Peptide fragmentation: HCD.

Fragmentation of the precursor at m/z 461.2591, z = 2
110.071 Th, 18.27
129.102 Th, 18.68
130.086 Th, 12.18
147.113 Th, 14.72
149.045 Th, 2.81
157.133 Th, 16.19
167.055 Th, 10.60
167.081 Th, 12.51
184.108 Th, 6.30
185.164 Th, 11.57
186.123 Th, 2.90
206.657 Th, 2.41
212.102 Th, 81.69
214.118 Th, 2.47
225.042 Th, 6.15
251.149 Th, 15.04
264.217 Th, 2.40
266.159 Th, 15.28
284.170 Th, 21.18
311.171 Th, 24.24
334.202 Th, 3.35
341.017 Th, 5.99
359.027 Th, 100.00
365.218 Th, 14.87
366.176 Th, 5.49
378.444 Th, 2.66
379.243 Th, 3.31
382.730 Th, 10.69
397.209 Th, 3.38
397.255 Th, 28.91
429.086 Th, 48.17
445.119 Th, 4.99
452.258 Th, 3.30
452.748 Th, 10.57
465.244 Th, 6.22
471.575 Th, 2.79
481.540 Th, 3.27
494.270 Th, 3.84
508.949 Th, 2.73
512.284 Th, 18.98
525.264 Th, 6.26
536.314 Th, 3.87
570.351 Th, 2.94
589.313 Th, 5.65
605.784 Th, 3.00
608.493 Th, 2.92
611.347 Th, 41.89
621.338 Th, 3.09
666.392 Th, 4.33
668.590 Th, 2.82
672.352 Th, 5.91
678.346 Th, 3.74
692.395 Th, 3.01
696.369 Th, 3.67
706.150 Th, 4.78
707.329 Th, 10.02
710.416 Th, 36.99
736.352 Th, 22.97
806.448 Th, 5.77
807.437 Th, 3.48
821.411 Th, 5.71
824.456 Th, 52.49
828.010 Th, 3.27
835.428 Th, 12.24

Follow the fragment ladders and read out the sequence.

For precursor m/z 461.2591 and charge 2+: neutral mass 920.504 Da.

y ladder from the C-terminus, baseline water + proton = 19.018:
y1 147.113: +128.095 = K
y2 284.170: +137.057 = H
y3 397.255: +113.085 = L/I
y4 512.284: +115.029 = D
y5 611.347: +99.063 = V
y6 710.416: +99.069 = V
y7 824.456: +114.040 = N
The whole peptide (MH+) lies 97.05 above the last y ion, matching P

b series, read from the N-terminus, beginning at a proton (1.007):
b2 212.102: +211.095 = a gap that could be N + P
b3 311.171: +99.069 = V
b5 525.264: +214.093 = a gap that could be D + V
Last b ion to whole peptide (MH+, less water): 378.24 = a stretch of undetermined residues

We match the spectrum to PNVVDLHK, calculated mass 920.508 Da. Note that the steps do not separate L from I.

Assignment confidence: firm
Assignments: 110.071 -> H immonium, 129.102 -> y1-H2O, 130.086 -> y1-NH3, 147.113 -> y1, 184.108 -> a2, 186.123 -> int NV-CO, 212.102 -> b2, 214.118 -> int NV, 251.149 -> int LH, 266.159 -> y2-H2O, 284.170 -> y2, 311.171 -> b3, 366.176 -> int DLH, 379.243 -> y3-H2O, 397.255 -> y3, 452.258 -> parent-H2O^2, 452.748 -> parent-NH3^2, 465.244 -> int VDLH, 494.270 -> y4-H2O, 512.284 -> y4, 525.264 -> b5, 611.347 -> y5, 710.416 -> y6, 806.448 -> y7-H2O, 807.437 -> y7-NH3, 824.456 -> y7